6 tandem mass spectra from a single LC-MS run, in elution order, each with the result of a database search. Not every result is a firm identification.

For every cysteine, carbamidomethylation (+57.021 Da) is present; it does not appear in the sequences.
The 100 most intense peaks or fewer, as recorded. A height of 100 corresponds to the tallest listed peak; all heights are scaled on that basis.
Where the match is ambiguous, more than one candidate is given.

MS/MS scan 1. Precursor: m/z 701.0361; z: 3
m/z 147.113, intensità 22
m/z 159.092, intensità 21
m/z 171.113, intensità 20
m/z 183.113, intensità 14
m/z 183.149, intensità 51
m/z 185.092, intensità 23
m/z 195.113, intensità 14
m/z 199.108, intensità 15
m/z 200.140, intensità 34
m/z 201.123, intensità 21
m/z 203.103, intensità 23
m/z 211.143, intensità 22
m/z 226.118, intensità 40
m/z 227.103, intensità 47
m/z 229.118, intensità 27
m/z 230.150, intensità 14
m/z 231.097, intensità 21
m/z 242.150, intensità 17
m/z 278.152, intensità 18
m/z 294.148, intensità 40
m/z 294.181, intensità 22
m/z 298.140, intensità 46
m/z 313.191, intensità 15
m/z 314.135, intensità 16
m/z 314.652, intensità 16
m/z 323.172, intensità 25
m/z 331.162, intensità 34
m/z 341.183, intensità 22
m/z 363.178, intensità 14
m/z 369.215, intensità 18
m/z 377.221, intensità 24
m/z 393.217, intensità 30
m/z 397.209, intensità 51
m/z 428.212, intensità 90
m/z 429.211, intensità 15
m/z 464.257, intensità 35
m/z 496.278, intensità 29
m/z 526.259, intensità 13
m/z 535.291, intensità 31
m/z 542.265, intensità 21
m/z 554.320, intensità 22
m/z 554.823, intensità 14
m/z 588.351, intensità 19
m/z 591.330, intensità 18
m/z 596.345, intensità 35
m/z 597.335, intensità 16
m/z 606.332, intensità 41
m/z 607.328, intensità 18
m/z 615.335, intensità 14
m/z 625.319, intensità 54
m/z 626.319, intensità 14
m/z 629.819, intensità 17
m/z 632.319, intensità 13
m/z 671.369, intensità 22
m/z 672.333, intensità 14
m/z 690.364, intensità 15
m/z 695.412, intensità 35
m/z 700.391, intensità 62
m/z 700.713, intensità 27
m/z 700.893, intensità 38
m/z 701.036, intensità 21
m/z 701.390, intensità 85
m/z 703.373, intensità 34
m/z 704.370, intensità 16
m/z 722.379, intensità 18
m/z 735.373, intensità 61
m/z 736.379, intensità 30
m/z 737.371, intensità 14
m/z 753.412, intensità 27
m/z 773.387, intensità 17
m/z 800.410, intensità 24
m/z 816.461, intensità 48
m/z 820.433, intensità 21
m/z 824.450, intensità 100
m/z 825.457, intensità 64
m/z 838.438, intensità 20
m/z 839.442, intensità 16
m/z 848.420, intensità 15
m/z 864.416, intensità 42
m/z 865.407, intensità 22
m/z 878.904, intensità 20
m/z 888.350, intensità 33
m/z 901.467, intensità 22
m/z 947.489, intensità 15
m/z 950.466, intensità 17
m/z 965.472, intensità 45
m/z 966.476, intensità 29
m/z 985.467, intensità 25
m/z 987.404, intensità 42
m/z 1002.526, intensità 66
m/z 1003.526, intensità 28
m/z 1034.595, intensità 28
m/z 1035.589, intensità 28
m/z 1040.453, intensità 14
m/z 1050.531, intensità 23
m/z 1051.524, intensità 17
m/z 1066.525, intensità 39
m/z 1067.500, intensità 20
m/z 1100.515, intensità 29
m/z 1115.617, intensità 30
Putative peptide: AKPEAVVEPLTTEEAAAVM[Oxidation]K selected as M+1 0.99
PTMs: oxidation on M19 | Monoisotopic mass: 2099.0820 Da | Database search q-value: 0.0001
Matched peaks: y1 147.113; y2 294.148; y3 393.217; y4 464.257; y5 535.291; y6 606.332; y7 735.373; y8 864.416; y9 965.472; y10 1066.525; b2 200.140; b6 596.345; b7 695.412; b8 824.450; b10 1034.595; y2-64 230.150; y9-64 901.467; y12-18^2 629.819; b2-17 183.113; int(AAV) 242.150; int(PEA) 298.140; int(AAAV) 313.191; int(PEAV) 397.209; int(PEAVV) 496.278; int(PEAVVE) 625.319; int(PEAVVE) isotope 626.319; y7 isotope 736.379; b8 isotope 825.457; y9 isotope 966.476

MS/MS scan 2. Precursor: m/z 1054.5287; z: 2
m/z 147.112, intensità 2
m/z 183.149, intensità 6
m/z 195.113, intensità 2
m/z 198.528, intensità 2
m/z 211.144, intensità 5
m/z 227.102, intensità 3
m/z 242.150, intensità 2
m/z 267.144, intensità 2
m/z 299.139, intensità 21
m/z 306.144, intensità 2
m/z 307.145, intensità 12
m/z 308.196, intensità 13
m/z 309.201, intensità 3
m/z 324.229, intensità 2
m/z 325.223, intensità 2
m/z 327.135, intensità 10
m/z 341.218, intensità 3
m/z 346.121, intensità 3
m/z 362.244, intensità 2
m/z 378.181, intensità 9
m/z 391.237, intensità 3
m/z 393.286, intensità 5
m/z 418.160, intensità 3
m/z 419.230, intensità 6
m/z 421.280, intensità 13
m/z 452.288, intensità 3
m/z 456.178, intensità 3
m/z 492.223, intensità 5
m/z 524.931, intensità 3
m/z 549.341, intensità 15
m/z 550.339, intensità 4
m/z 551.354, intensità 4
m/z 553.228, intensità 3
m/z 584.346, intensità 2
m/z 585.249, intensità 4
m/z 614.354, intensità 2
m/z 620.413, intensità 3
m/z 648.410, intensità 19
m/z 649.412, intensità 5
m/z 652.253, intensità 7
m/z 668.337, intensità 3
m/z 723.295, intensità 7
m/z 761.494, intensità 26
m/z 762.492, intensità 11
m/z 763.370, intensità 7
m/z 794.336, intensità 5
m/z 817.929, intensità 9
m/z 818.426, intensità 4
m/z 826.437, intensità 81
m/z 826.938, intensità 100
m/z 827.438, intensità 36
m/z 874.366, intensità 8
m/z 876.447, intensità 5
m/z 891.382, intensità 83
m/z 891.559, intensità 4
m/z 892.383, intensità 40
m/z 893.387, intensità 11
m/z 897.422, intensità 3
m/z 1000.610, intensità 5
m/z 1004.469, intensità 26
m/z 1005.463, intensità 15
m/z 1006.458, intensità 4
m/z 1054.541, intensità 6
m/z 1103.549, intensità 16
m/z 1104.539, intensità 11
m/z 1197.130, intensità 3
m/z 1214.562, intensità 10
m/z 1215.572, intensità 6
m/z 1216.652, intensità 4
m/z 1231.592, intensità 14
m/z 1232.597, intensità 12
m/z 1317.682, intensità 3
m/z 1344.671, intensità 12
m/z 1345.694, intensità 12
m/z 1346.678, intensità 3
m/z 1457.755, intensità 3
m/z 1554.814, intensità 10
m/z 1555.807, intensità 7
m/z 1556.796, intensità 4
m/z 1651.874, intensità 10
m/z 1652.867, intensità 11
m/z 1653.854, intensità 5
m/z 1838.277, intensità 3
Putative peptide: YYEPPLLQVIPAACNACK selected as M+1 0.99
PTMs: only the fixed ones | Monoisotopic mass: 2106.0278 Da | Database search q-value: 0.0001
Matched peaks: y1 147.112; y2 307.145; y3 378.181; y4 492.223; y5 652.253; y6 723.295; y7 794.336; y8 891.382; y9 1004.469; y10 1103.549; y11 1231.592; y12 1344.671; y13 1457.755; y14 1554.814; y15 1651.874; y15^2 826.437; b2 327.135; b3 456.178; b4 553.228; b6 763.370; b7 876.447; b10 1216.652; y8-17 874.366; y11-17 1214.562; y15-17^2 817.929; a2 299.139; int(PL-28) 183.149; int(PP) 195.113; int(PL) 211.144; int(EP) 227.102; int(LQ) 242.150; int(PPL) 308.196; int(PLL) 324.229; int(LQV) 341.218; int(ACN) 346.121; int(PPLL) 421.280; int(PLLQ) 452.288; int(PPLLQ) 549.341; int(PLLQV) 551.354; int(PAACNA) 585.249; int(PPLLQV) 648.410; int(PPL) isotope 309.201; int(PPLLQ) isotope 550.339; int(PPLLQV) isotope 649.412; y15-17^2 isotope 818.426; y15^2 isotope 826.938; y15^2 2nd isotope 827.438; y8 isotope 892.383; y8 2nd isotope 893.387; y9 isotope 1005.463; y9 2nd isotope 1006.458; y11-17 isotope 1215.572; y11 isotope 1232.597; y14 isotope 1555.807; y15 isotope 1652.867

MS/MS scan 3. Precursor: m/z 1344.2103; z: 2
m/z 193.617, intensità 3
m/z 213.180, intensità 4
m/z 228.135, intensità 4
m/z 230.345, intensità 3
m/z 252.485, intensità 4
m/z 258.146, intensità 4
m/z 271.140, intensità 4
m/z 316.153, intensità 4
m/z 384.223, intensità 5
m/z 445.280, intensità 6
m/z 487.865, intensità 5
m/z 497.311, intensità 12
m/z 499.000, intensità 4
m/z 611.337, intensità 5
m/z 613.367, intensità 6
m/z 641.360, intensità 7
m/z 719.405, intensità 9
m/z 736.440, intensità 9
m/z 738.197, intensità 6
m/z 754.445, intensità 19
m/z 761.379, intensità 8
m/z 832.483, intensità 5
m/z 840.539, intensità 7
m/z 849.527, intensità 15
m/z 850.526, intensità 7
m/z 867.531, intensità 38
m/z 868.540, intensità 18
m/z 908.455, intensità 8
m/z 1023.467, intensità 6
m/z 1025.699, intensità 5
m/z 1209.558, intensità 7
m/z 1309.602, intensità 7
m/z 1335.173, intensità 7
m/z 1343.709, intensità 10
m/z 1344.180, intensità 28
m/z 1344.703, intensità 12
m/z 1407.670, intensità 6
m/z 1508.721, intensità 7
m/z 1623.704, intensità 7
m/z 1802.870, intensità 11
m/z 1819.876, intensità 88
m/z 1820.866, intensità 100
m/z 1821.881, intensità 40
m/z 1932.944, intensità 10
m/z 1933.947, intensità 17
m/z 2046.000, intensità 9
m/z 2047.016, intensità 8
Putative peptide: EKGVNLLIPVDTVVADDFSNDANIK selected as M+1 0.90
PTMs: none | Monoisotopic mass: 2685.3861 Da | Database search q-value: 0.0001
Matched peaks: y4 445.280; y7 761.379; y8 908.455; y9 1023.467; y11 1209.558; y13 1407.670; y14 1508.721; y17 1819.876; y18 1932.944; y19 2046.000; b2 258.146; b6 641.360; b7 754.445; b8 867.531; b16^2 832.483; y17-17 1802.870; b7-18 736.440; b8-18 849.527; a6 613.367; precursor-17^2 1335.173; precursor^2 1343.709; int(NL) 228.135; int(GVN) 271.140; int(VDT) 316.153; int(GVNL) 384.223; int(PVDTVV) 611.337; b8-18 isotope 850.526; b8 isotope 868.540; y17 isotope 1820.866; y17 2nd isotope 1821.881; y18 isotope 1933.947; y19 isotope 2047.016

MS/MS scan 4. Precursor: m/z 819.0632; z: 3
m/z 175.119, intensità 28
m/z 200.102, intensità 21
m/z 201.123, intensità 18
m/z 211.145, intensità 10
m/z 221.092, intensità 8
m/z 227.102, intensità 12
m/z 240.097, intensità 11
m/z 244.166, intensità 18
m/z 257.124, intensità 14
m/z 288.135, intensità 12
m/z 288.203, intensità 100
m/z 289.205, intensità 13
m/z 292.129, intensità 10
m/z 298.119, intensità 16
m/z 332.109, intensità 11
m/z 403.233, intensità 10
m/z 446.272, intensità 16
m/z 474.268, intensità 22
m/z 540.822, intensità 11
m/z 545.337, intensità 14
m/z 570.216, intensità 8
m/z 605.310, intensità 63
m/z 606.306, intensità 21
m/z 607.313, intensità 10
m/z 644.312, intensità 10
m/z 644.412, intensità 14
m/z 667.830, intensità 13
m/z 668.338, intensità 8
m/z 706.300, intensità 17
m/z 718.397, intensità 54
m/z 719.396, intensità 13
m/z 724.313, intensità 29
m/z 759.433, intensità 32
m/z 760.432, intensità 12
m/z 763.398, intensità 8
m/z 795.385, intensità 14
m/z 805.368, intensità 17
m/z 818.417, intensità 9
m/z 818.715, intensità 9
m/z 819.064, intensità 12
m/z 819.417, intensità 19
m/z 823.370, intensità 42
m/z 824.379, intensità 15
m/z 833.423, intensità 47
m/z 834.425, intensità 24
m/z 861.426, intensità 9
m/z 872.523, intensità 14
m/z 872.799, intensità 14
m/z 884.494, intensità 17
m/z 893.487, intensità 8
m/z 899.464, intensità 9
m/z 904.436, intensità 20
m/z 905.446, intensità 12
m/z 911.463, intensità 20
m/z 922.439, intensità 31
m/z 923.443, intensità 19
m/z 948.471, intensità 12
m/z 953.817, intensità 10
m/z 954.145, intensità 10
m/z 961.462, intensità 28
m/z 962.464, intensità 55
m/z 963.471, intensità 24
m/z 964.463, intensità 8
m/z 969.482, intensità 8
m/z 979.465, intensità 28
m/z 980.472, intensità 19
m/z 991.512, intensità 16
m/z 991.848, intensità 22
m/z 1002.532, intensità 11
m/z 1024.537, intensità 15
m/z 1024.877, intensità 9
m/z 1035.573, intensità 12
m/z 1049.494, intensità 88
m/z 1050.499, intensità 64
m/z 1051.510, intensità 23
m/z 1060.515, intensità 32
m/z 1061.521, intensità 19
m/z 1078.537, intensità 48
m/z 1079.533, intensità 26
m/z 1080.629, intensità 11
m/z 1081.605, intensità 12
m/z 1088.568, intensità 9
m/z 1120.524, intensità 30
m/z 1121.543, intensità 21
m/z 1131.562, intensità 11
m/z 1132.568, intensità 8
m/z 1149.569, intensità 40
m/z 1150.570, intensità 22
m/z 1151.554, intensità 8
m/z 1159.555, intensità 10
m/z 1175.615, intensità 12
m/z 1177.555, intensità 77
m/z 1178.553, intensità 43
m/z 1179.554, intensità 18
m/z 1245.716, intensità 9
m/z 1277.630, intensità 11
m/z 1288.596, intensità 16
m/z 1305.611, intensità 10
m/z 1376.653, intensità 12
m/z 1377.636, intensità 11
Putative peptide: EWAAEHVVGVAQGASEDIMADLR selected as M+1 0.99
PTMs: none | Monoisotopic mass: 2453.1645 Da | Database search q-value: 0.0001
Matched peaks: y1 175.119; y2 288.203; y3 403.233; y4 474.268; y5 605.310; y6 718.397; y7 833.423; y8 962.464; y9 1049.494; y10 1120.524; y11 1177.555; y12 1305.611; y13 1376.653; b6 724.313; b7 823.370; b8 922.439; b9 979.465; b10 1078.537; b11 1149.569; b12 1277.630; b13^2 667.830; y11-18 1159.555; y12-17 1288.596; y12-18^2 644.312; b2-18 298.119; b6-18 706.300; b7-18 805.368; b8-18 904.436; b9-18 961.462; b10-18 1060.515; b11-18 1131.562; a2 288.135; a7 795.385; int(AQ) 200.102; int(AQG) 257.124; int(SED) 332.109; y2 isotope 289.205; b13^2 isotope 668.338; y6 isotope 719.396; b7 isotope 824.379; y7 isotope 834.425; b8-18 isotope 905.446; b8 isotope 923.443; y8 isotope 963.471; b9 isotope 980.472; y9 isotope 1050.499; y9 2nd isotope 1051.510; b10-18 isotope 1061.521; b10 isotope 1079.533; b11-18 isotope 1132.568; b11 isotope 1150.570; y11 isotope 1178.553; y11 2nd isotope 1179.554

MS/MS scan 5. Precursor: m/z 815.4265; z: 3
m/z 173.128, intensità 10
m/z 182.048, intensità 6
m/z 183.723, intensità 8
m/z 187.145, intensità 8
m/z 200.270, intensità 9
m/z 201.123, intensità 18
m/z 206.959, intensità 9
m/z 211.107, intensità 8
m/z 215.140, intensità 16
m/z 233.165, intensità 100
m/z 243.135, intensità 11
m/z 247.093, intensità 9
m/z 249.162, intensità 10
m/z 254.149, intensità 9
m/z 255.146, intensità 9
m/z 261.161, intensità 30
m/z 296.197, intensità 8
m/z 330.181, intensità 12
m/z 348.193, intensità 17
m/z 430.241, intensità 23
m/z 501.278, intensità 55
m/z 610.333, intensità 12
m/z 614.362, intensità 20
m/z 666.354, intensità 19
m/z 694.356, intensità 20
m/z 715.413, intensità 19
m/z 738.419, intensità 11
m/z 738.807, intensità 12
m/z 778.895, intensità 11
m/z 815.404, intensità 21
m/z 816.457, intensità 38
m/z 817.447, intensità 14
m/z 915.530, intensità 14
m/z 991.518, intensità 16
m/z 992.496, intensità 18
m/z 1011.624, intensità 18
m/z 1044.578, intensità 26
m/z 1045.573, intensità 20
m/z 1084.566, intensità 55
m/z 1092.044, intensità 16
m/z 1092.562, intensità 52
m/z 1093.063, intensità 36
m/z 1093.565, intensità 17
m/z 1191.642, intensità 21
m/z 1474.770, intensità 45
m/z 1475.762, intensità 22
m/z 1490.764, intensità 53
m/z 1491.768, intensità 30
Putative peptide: FISLLENHPW[Oxidation]FEVTTLAASPR 0.35 or FISLLENH[Oxidation]PWFEVTTLAASPR 0.25 or FISLLENHP[Oxidation]WFEVTTLAASPR 0.15
Matched peaks, assuming the first: y4 430.241; y5 501.278; y6 614.362; y7 715.413; y9 915.530; y10 1044.578; y11 1191.642; y13 1490.764; y17^2 992.496; y19^2 1092.562; b2 261.161; b3 348.193; b7 817.447; y2-17 255.146; b3-18 330.181; a2 233.165; int(IS-28) 173.128; int(TL-28) 187.145; int(IS) 201.123; int(TL) 215.140; int(LE) 243.135; y10 isotope 1045.573; y19^2 isotope 1093.063; y19^2 2nd isotope 1093.565; y13 isotope 1491.768

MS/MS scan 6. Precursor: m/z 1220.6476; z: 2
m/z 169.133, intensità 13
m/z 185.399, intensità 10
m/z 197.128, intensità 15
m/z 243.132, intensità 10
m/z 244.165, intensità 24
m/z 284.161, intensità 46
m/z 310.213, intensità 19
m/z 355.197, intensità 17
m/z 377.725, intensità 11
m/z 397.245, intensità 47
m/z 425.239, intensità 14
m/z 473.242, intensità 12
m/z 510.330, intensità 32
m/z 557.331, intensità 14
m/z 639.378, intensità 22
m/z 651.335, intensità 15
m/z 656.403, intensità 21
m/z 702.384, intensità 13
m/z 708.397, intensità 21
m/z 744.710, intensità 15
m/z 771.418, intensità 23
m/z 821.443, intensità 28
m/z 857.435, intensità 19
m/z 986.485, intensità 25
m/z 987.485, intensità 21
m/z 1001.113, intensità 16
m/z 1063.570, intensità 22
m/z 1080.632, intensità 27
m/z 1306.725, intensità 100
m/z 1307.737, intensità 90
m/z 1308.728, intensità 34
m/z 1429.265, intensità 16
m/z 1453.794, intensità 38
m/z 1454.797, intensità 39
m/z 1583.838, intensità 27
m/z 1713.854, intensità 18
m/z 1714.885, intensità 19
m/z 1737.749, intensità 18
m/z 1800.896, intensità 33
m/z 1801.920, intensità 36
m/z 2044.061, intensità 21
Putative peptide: SPVILESMEFPEPVIDVAIEPK selected as M+1 0.99
PTMs: none | Monoisotopic mass: 2438.2655 Da | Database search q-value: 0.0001
Matched peaks: y2 244.165; y5 557.331; y6 656.403; y7 771.418; y10 1080.632; y12 1306.725; y13 1453.794; y16 1800.896; b3 284.161; b4 397.245; b5 510.330; b6 639.378; b8 857.435; b9 986.485; y3-18 355.197; b7-18 708.397; int(PV-28) 169.133; int(PV) 197.128; int(LE) 243.132; int(PVI) 310.213; int(PVID) 425.239; int(PEPVID) 651.335; b9 isotope 987.485; y12 isotope 1307.737; y13 isotope 1454.797

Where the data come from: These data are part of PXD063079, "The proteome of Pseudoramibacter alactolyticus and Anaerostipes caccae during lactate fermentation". The study covers Anaerostipes caccae and Pseudoramibacter alactolyticus. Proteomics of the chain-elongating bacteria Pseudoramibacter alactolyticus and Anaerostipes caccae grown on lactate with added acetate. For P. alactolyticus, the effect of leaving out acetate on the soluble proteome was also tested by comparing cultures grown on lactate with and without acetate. Sample conditions: material: cells; time: mid-exponential phase. For digestion, trypsin was used. Instrument: Q Exactive, HCD.